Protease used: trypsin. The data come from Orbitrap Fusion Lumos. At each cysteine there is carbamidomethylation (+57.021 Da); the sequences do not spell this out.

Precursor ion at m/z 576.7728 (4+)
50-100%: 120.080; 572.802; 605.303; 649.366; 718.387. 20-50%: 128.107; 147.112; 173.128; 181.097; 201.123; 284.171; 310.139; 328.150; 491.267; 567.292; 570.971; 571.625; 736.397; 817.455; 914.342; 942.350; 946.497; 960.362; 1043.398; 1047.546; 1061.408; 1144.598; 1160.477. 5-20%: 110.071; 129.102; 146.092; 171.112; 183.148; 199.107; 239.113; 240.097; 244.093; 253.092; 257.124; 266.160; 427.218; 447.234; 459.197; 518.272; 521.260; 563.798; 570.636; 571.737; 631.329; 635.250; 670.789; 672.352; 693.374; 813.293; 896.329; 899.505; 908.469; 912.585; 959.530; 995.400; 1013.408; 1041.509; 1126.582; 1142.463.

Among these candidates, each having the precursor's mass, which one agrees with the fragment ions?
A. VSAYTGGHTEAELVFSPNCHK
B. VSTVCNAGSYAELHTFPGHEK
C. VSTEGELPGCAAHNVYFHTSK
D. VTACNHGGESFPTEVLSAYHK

The answer is D.

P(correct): 0.99
Ion assignments: Imm-H = 110.071, Imm-F = 120.080, y1-18 = 129.102, y1 = 147.112, internal PT-28 = 171.112, a2 = 173.128, internal PT-18 = 181.097, internal PT = 199.107, b2 = 201.123, internal GGE = 244.093, y2-18 = 266.160, y2 = 284.171, internal PTE-18 = 310.139, internal PTE = 328.150, internal PTEV = 427.218, y3 = 447.234, internal SAYH = 459.197, y4 = 518.272, y10-18^2+ = 563.798, b11-18^2+ = 571.737, y10^2+ = 572.802, y5 = 605.303, b13-18^2+ = 670.789, y6 = 718.387, y7 = 817.455, y8 = 946.497, b10-18 = 995.400, b10 = 1013.408, y9 = 1047.546, y10-18 = 1126.582, b11-18 = 1142.463, y10 = 1144.598, b11 = 1160.477